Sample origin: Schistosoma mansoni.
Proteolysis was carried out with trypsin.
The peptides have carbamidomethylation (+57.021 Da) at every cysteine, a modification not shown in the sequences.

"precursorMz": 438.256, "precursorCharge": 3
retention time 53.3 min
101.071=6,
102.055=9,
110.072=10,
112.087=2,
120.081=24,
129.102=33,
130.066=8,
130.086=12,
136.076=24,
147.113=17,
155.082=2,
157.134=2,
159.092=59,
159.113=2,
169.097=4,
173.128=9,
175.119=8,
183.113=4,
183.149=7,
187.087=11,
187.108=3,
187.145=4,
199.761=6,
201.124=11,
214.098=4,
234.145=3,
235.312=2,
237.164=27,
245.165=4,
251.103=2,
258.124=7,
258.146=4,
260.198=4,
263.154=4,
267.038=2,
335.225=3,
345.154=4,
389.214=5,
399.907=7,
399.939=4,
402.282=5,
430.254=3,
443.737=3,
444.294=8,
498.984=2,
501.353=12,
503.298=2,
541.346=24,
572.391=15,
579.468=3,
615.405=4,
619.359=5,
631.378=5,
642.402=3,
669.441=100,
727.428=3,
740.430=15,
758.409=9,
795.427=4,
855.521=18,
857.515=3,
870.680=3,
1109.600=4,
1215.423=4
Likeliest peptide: LSAWWPAVVRK
Probability correct: 0.99
Molecular formula: C64H97N17O13
Monoisotopic mass: 1311.7452 Da
Share of listed intensity explained: 51%
Bond coverage: 7 of 10
Protein match: Fragile X related 1, frx1 (G4VBN1)
Residues: 101-111
Protein's organism: Schistosoma mansoni
Precursor neutral mass: 1311.746 Da
Residues the ladder does not order: L1-S2, A3-W4, V9-R10
Annotated peaks:
669.441: y(6)
159.092: imm. W
129.102: y(1)-H2O
855.521: y(7)
147.113: y(1)
572.391: y(5)
501.353: y(4)
130.086: y(1)-NH3
201.124: b(2)
173.128: a(2)
258.124: AW internal
402.282: y(3)
345.154: SAW internal
169.097: PA internal
183.113: b(2)-H2O
335.225: y(6)(2+)
112.087: imm. R-NH3